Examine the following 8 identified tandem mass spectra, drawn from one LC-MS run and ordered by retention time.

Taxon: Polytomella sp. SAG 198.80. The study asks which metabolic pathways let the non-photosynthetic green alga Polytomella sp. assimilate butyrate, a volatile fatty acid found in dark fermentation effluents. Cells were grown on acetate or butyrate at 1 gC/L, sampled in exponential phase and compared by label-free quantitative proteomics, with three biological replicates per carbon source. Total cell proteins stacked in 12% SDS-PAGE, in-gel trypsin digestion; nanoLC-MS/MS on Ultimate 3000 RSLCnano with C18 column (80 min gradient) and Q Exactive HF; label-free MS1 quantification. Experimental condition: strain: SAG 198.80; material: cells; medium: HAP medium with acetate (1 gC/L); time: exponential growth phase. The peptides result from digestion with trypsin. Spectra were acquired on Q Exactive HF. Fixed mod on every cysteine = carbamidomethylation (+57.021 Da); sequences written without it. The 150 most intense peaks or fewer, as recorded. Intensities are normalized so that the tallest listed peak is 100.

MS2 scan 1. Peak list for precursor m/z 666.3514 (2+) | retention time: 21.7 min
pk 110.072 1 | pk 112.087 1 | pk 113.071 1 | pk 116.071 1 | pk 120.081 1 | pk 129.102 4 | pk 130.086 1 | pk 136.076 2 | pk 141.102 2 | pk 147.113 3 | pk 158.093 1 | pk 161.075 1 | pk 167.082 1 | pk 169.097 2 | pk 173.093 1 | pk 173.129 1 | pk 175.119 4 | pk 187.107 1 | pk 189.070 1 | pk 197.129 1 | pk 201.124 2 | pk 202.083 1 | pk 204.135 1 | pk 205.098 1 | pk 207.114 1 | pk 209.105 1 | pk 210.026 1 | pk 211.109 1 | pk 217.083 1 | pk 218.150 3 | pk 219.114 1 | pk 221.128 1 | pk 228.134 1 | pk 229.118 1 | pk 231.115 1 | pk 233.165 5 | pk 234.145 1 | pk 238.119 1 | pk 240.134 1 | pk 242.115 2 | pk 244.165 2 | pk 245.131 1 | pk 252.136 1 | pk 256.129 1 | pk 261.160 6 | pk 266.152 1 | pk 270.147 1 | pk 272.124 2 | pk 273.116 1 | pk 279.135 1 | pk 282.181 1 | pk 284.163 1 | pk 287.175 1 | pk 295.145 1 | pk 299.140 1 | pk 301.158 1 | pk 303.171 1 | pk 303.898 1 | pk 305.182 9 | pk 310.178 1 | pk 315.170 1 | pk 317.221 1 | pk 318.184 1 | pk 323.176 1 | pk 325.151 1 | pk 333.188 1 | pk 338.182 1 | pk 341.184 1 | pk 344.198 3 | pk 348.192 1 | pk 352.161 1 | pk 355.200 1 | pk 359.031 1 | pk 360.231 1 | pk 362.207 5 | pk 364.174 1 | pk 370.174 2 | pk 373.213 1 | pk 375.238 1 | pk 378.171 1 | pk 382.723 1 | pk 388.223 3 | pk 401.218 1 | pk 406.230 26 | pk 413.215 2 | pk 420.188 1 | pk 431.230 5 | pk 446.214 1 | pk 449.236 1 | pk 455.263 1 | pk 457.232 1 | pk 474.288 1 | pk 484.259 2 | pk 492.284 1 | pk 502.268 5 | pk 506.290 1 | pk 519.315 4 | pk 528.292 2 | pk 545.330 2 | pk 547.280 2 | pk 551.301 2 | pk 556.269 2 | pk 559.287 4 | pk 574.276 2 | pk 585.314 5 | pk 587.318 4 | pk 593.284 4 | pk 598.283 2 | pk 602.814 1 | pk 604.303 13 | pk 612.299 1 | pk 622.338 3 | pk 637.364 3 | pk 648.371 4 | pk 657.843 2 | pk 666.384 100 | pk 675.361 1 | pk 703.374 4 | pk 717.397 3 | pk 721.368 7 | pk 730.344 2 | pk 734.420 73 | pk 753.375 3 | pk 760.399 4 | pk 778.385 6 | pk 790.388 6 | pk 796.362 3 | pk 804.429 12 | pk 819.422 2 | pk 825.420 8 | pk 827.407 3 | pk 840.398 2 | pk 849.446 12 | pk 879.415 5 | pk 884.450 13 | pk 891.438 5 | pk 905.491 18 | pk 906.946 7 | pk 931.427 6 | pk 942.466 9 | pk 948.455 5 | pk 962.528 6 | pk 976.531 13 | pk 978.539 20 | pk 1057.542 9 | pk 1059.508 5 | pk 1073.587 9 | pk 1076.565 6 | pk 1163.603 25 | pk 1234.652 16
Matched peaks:
- 175.119: y1+
- 375.238: y3+
- 637.364: y5+
- 734.420: y6+
- 849.446: y7+
- 962.528: y8+
- 1076.565: y9+
- 1163.603: y10+
- 1234.652: y11+
- 169.097: b2+
- 256.129: b3+
- 370.174: b4+
- 598.283: b6+
- 158.093: y1-NH3+
- 717.397: y6-NH3+
- 238.119: b3-H2O+
- 352.161: b4-H2O+
- 840.398: b8-H2O+
- 141.102: a2+
- 228.134: a3+
- 657.843: parent-NH3++
- 362.207: internal YVV
- 112.087: Imm-R-NH3
- 136.076: Imm-Y
Call: PASNLDPYVVTR
How sure: confident
Share of listed intensity explained: 27%; Source protein: Glutamine synthetase (PPAR00522_LOCUS9439, A0A7S0YJ23); Location: 363-374; Precursor neutral mass: 1330.688 Da; Order not shown by the fragments: Y8-V9, V10-T11

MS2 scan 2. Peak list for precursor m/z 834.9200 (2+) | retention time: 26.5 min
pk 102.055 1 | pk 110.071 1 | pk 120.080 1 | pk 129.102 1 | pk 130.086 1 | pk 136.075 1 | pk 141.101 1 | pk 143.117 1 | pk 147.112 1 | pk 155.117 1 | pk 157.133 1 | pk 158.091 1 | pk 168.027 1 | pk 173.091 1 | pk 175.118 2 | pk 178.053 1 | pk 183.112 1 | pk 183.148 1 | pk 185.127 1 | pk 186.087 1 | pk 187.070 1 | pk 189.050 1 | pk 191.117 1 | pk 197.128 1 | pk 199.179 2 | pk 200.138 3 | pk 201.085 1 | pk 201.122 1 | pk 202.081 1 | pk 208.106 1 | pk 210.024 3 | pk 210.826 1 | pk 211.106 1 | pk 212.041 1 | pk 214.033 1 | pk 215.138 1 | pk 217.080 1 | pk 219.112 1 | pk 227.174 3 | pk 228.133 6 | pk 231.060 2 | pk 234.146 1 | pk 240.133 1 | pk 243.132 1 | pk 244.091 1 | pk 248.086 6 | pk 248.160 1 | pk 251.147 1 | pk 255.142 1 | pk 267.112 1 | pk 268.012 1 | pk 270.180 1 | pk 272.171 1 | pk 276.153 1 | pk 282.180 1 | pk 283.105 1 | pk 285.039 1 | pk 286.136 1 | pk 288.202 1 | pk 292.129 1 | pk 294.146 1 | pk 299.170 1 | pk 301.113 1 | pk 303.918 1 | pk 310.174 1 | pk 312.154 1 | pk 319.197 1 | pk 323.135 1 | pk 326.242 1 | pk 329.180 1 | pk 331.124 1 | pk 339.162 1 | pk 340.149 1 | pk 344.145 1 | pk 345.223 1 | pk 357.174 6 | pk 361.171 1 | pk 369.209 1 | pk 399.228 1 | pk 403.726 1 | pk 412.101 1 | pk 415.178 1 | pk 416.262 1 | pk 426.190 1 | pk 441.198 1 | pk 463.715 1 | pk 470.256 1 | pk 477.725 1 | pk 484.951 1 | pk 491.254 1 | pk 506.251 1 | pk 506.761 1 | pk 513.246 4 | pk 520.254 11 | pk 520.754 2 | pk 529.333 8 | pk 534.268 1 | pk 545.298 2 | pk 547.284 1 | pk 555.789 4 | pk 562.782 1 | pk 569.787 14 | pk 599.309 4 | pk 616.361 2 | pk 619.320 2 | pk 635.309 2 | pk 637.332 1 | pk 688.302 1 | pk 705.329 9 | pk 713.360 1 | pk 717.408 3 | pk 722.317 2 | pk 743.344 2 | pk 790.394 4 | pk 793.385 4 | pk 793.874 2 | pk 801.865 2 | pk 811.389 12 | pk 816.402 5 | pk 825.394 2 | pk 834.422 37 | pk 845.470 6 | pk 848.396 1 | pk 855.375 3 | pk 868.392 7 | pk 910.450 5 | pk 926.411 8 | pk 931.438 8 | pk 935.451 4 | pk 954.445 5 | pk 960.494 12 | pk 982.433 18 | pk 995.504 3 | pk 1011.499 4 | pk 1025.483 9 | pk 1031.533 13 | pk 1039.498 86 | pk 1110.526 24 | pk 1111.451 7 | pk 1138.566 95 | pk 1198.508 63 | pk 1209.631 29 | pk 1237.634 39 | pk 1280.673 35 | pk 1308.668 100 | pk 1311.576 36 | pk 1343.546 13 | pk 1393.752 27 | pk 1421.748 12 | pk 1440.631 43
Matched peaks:
- 248.086: y2+
- 361.171: y3+
- 185.127: b2+
- 599.309: b5+
- 811.389: b7+
- 910.450: b8+
- 1039.498: b9+
- 520.254: b9++
- 1138.566: b10+
- 569.787: b10++
- 1237.634: b11+
- 619.320: b11++
- 1308.668: b12+
- 1421.748: b13+
- 231.060: y2-NH3+
- 344.145: y3-NH3+
- 415.178: y4-NH3+
- 793.385: b7-H2O+
- 157.133: a2+
- 1011.499: a9+
- 1209.631: a11+
- 1280.673: a12+
- 1393.752: a13+
- 173.091: internal AE-CO
- 200.138: internal IN-CO
- 201.085: internal AE
- 228.133: internal IN
- 270.180: internal VVA
- 299.170: internal AIN
- 312.154: internal PDV
- 441.198: internal PDVE
- 102.055: Imm-E
- 520.754: b9++ 13C
Call: IAEERPDVEVVAIND
How sure: confident
Share of listed intensity explained: 54%; Precursor neutral mass: 1667.825 Da; Order not shown by the fragments: I1-A2, E3-R5, P6-D7, N14-D15

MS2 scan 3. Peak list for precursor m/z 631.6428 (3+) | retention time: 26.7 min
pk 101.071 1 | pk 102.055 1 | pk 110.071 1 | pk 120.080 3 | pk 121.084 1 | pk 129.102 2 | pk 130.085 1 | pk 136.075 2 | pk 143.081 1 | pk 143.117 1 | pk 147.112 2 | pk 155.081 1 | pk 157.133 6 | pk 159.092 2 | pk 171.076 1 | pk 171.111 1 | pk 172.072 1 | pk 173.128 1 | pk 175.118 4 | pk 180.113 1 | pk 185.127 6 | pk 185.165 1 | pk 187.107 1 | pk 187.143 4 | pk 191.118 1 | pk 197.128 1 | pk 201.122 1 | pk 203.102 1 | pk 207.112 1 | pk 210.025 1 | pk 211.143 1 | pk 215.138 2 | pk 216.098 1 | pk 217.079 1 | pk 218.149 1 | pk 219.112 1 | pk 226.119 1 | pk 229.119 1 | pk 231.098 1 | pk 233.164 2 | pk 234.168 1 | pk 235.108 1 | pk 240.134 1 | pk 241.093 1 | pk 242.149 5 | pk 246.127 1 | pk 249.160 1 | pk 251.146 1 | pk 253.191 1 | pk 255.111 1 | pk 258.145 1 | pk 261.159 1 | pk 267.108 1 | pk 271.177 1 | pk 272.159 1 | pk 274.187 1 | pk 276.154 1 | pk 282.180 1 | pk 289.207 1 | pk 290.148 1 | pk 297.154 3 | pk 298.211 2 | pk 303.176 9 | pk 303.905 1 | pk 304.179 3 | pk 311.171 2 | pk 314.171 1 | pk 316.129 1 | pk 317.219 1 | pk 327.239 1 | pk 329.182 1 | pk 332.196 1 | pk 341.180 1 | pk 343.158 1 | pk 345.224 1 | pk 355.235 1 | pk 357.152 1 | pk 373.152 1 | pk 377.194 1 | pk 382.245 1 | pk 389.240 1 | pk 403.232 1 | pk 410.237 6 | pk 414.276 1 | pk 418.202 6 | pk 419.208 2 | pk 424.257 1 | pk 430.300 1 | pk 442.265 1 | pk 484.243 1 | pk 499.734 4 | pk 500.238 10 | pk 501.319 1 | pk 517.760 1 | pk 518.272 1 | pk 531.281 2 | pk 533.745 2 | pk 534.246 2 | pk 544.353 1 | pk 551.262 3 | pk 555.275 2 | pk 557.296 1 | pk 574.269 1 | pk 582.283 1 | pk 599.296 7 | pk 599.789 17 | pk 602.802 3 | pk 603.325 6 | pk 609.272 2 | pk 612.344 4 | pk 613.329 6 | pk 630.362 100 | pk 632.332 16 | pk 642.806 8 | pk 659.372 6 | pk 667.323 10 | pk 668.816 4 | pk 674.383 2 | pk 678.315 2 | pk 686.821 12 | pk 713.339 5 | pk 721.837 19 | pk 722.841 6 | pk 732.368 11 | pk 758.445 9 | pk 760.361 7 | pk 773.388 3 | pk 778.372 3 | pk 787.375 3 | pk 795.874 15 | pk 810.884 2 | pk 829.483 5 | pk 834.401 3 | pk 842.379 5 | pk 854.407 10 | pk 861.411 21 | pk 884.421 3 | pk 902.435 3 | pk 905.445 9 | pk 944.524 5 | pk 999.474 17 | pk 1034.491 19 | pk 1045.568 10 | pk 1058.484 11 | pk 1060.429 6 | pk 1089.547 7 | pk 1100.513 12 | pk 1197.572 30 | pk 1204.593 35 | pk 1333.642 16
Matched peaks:
- 147.112: y1+
- 276.154: y2+
- 389.240: y3+
- 518.272: y4+
- 674.383: y5+
- 834.401: y6+
- 905.445: y7+
- 1034.491: y8+
- 517.760: y8++
- 1204.593: y10+
- 602.802: y10++
- 1333.642: y11+
- 667.323: y11++
- 760.361: y12++
- 810.884: y13++
- 854.407: y14++
- 185.127: b2+
- 272.159: b3+
- 129.102: y1-H2O+
- 130.085: y1-NH3+
- 258.145: y2-H2O+
- 329.182: y5-NH3++
- 157.133: a2+
- 314.171: internal IEA
- 373.152: internal WEG
- 102.055: Imm-E
- 159.092: Imm-W
Call: IASTWEGIEACRELEK as its M+1 isotope
How sure: confident
Share of listed intensity explained: 22%; Source protein: Transaldolase (PPAR00522_LOCUS17425, A0A7S0VEH6); Location: 139-154; Precursor neutral mass: 1891.907 Da (M+1 peak); Order not shown by the fragments: I1-A2, G7-I8

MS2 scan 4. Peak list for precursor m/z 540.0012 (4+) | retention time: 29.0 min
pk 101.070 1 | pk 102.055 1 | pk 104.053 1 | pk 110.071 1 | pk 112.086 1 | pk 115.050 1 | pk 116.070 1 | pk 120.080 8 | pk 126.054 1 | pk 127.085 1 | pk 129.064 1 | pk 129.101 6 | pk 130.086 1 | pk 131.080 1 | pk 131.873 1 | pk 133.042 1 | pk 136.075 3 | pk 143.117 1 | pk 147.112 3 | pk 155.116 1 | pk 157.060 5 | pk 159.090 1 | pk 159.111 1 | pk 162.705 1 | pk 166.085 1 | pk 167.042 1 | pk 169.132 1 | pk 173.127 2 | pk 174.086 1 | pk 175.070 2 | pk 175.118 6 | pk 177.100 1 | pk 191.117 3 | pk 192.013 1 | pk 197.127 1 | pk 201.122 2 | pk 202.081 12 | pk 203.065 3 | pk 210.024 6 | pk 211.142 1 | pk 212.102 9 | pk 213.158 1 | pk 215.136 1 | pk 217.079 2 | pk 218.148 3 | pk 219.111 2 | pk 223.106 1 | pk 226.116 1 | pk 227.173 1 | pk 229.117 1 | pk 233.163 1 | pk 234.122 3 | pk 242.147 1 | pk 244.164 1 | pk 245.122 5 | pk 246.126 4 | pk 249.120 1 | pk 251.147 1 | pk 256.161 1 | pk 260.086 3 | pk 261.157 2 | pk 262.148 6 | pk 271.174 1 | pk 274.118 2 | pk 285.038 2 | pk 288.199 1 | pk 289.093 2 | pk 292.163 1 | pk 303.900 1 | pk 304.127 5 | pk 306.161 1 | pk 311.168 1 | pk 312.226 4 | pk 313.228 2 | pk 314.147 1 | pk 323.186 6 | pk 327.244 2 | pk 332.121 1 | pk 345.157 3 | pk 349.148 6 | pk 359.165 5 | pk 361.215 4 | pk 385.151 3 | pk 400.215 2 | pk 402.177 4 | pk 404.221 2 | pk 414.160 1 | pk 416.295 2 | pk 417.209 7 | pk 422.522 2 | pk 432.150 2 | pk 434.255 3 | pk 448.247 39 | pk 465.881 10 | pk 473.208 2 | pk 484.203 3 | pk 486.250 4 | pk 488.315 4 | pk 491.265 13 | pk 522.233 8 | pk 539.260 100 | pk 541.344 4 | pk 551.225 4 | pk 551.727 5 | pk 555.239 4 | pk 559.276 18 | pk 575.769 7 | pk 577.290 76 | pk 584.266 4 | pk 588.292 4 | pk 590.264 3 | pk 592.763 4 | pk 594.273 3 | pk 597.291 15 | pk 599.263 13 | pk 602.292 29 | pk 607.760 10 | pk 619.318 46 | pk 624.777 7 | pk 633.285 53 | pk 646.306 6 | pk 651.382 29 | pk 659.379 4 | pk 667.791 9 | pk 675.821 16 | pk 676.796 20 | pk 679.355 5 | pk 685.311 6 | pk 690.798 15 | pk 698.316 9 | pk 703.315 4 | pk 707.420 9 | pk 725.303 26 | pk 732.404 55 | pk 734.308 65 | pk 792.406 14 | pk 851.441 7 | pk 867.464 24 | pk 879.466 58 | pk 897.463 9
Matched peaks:
- 175.118: y1+
- 262.148: y2+
- 361.215: y3+
- 448.247: y4+
- 577.290: y5+
- 551.225: y10++
- 607.760: y11++
- 203.065: b2+
- 260.086: b3+
- 734.308: b14++
- 245.122: y2-NH3+
- 559.276: y5-H2O+
- 584.266: b6-H2O+
- 725.303: b14-H2O++
- 175.070: a2+
- 400.215: internal DGVK
- 486.250: internal KDEL
- 102.055: Imm-E
- 112.086: Imm-R-NH3
- 551.727: y10++ 13C
Call: SDGVKDELVLSGNDIESVSR with a calcium ion in place of two protons (+37.947 Da); the site is not settled
How sure: probable
Source protein: Large ribosomal subunit protein uL6 alpha-beta domain-containing protein (PPAR00522_LOCUS15896, A0A6U0XEJ6); Location: 138-157; Precursor neutral mass: 2155.976 Da

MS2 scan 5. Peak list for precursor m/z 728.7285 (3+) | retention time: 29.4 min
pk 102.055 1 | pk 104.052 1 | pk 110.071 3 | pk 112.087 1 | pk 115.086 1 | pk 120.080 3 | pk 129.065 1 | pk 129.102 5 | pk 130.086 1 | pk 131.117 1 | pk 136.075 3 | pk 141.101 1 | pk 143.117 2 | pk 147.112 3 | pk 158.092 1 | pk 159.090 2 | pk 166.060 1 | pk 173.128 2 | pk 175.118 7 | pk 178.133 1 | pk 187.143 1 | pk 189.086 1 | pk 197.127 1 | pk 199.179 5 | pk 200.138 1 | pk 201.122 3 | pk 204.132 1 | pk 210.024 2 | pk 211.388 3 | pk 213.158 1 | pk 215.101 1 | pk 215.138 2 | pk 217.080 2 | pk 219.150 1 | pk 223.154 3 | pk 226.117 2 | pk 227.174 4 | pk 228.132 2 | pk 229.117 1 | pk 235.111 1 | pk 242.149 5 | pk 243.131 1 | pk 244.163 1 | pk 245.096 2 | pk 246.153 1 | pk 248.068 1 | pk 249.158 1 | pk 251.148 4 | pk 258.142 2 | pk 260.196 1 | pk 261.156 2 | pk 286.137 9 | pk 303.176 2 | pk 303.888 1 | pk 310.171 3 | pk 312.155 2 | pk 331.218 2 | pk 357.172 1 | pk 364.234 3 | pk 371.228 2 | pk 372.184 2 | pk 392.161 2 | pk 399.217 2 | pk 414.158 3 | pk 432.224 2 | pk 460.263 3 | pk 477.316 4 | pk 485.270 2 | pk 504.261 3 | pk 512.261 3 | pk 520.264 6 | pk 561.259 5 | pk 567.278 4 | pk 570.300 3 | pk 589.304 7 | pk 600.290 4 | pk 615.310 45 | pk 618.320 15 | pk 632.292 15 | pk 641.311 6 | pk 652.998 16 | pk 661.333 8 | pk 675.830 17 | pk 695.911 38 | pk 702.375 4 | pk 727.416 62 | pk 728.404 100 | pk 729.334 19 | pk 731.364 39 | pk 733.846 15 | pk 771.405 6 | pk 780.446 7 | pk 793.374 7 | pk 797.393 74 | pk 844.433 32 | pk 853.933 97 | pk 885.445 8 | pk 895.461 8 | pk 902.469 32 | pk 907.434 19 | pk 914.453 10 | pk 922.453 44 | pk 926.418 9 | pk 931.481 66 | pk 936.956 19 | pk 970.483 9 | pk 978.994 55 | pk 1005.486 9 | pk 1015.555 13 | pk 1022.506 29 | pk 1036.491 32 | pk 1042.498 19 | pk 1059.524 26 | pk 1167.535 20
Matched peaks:
- 175.118: y1+
- 331.218: y2+
- 460.263: y3+
- 589.304: y4+
- 702.375: y5+
- 618.320: y9++
- 675.830: y10++
- 797.393: y12++
- 853.933: y13++
- 922.453: y14++
- 615.310: y14+++
- 978.994: y15++
- 227.174: b2+
- 477.316: b4+
- 158.092: y1-NH3+
- 970.483: y15-NH3++
- 199.179: a2+
- 357.172: internal DQL
- 364.234: internal ILH
- 102.055: Imm-E
- 110.071: Imm-H
- 112.087: Imm-R-NH3
- 136.075: Imm-Y
Call: IILHLKDDQLEYLEERR as its M+1 isotope
How sure: confident
Share of listed intensity explained: 33%; Source protein: Histidine kinase/HSP90-like ATPase domain-containing protein (PPAR00522_LOCUS4346, A0A7S0UNZ3); Location: 174-190; Precursor neutral mass: 2183.164 Da (M+1 peak); Order not shown by the fragments: K6-D7, Q9-Y12

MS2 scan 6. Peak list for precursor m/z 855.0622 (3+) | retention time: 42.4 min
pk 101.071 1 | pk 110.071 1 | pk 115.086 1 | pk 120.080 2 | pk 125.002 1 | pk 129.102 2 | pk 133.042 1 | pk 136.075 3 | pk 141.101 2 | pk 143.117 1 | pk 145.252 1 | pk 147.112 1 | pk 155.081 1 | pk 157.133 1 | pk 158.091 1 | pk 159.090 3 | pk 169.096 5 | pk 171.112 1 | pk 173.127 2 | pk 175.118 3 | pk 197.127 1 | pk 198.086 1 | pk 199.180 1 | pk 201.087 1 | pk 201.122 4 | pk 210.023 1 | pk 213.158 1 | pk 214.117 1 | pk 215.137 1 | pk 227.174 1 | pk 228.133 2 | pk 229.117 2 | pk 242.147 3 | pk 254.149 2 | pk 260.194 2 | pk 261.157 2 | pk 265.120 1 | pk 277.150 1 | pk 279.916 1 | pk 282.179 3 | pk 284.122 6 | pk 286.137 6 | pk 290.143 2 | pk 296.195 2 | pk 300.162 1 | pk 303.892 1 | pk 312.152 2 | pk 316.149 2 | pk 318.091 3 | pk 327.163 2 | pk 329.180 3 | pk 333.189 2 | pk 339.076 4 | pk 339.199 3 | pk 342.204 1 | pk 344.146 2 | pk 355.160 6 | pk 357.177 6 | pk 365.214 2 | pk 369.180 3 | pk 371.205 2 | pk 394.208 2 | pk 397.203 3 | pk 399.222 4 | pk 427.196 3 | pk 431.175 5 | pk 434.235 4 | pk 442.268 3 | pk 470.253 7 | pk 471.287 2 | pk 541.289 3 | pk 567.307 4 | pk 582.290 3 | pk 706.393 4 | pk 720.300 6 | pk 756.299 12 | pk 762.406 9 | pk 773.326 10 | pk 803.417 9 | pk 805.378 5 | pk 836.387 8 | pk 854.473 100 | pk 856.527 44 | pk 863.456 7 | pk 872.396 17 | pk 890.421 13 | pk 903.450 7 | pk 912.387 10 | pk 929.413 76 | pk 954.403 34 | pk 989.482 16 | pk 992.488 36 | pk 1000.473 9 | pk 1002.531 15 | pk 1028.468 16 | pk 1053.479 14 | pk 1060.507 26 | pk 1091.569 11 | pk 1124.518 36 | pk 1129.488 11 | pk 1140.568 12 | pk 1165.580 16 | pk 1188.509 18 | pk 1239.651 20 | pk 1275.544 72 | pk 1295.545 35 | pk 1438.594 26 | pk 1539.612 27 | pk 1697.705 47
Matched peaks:
- 175.118: y1+
- 290.143: y2+
- 427.196: y3+
- 773.326: y5+
- 872.396: y6+
- 929.413: y7+
- 1028.468: y8+
- 1188.509: y9+
- 1275.544: y10+
- 1438.594: y11+
- 1697.705: y14+
- 284.122: b3+
- 355.160: b4+
- 158.091: y1-NH3+
- 756.299: y5-NH3+
- 912.387: y7-NH3+
- 954.403: y16-H2O++
- 327.163: a4+
- 141.101: internal AP-CO
- 143.117: internal IG-CO
- 169.096: internal AP
- 171.112: internal IG
- 201.122: internal ID-CO
- 229.117: internal ID
- 242.147: internal AIG
- 282.179: internal PAI
- 286.137: internal GID
- 339.199: internal PAIG
- 399.222: internal IGID
- 567.307: internal PAIGID
- 101.071: Imm-Q
- 110.071: Imm-H
- 133.042: Imm-C(cam)
- 136.075: Imm-Y
- 159.090: Imm-W
Call: DAPAIGIDLGTTYSCVGVW[+31.9898]QHDR
How sure: probable
Share of listed intensity explained: 41%; Source protein: Heat shock protein 70 (PPAR00522_LOCUS20718, A0A7S0YS78); Location: 4-26; Precursor neutral mass: 2562.165 Da; Order not shown by the fragments: D1-P3, I5-L9, G10-T12, W19-Q20

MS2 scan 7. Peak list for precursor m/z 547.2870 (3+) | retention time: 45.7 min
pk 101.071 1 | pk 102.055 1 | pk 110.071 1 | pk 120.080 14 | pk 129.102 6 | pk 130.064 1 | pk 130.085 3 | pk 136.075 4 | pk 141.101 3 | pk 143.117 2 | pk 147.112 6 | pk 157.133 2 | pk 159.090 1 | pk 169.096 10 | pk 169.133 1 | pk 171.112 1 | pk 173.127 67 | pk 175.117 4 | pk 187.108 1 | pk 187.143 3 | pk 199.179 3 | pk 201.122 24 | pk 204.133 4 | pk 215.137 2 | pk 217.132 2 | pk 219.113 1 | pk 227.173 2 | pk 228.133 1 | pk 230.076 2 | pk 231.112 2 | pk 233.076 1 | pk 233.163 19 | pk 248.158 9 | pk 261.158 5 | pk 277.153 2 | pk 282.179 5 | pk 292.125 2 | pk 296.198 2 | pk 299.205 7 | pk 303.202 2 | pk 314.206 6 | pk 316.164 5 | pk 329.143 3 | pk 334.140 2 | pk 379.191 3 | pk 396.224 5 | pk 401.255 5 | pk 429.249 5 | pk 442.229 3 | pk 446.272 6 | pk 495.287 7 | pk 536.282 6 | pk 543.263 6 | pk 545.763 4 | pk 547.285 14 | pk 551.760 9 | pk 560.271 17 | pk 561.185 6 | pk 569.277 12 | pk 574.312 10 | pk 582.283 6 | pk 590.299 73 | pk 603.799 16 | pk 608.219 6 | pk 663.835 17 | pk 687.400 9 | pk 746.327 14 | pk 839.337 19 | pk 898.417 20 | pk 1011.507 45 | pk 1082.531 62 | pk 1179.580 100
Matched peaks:
- 147.112: y1+
- 248.158: y2+
- 898.417: y8+
- 1011.507: y9+
- 1082.531: y10+
- 1179.580: y11+
- 590.299: y11++
- 663.835: y12++
- 201.122: b2+
- 314.206: b3+
- 129.102: y1-H2O+
- 130.085: y1-NH3+
- 296.198: b3-H2O+
- 173.127: a2+
- 141.101: internal PA-CO
- 169.096: internal PA
- 187.108: internal SV
- 199.179: internal LL-CO
- 227.173: internal LL
- 228.133: internal IN
- 233.163: internal LF-CO
- 261.158: internal LF
- 282.179: internal PAI
- 316.164: internal FPA
- 396.224: internal PAIN
- 429.249: internal LFPA
- 495.287: internal PAINV
- 120.080: Imm-F
Call: SLLFPAINVNDSVTK and a sodium ion in place of a proton (+21.982 Da), position not fixed by the fragments
How sure: probable
Source protein: Adenosylhomocysteinase (PPAR00522_LOCUS1099, A0A7S0UR49); Location: 221-235; Precursor neutral mass: 1638.839 Da

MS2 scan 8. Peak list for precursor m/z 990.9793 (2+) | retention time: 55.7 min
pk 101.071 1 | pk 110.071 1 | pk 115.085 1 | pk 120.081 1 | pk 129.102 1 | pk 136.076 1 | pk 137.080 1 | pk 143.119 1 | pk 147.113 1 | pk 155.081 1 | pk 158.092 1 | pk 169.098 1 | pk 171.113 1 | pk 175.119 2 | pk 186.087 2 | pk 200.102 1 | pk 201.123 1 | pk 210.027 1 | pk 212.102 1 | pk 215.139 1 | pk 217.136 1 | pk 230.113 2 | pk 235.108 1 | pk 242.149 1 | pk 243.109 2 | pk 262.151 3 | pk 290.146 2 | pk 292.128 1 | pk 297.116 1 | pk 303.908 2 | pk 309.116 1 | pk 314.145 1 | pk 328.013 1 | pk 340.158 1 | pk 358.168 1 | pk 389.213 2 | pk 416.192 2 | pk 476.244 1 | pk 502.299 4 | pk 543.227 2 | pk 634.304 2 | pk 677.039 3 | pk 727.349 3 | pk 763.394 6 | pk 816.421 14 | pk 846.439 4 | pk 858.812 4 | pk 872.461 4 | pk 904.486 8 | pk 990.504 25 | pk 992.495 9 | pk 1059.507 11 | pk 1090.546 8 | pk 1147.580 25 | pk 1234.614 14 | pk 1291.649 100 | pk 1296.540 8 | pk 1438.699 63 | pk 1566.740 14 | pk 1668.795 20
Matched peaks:
- 175.119: y1+
- 290.146: y2+
- 389.213: y3+
- 502.299: y4+
- 904.486: y7+
- 1090.546: y8+
- 1147.580: y9+
- 1234.614: y10+
- 1291.649: y11+
- 1438.699: y12+
- 1566.740: y13+
- 186.087: b2+
- 243.109: b3+
- 314.145: b4+
- 816.421: y6-NH3+
- 297.116: b4-NH3+
- 158.092: a2+
- 200.102: internal AGA
- 212.102: internal TQ-H2O
- 230.113: internal TQ
- 292.128: internal FGS
- 358.168: internal GATQ
- 101.071: Imm-Q
- 120.081: Imm-F
Call: NAGATQFGSGWAW[+31.9898]LLVDR
How sure: probable
Share of listed intensity explained: 69%; Source protein: Superoxide dismutase (PPAR00522_LOCUS9957, A0A7S0YJF9); Location: 154-171; Precursor neutral mass: 1979.944 Da; Order not shown by the fragments: N1-A2, A12-L14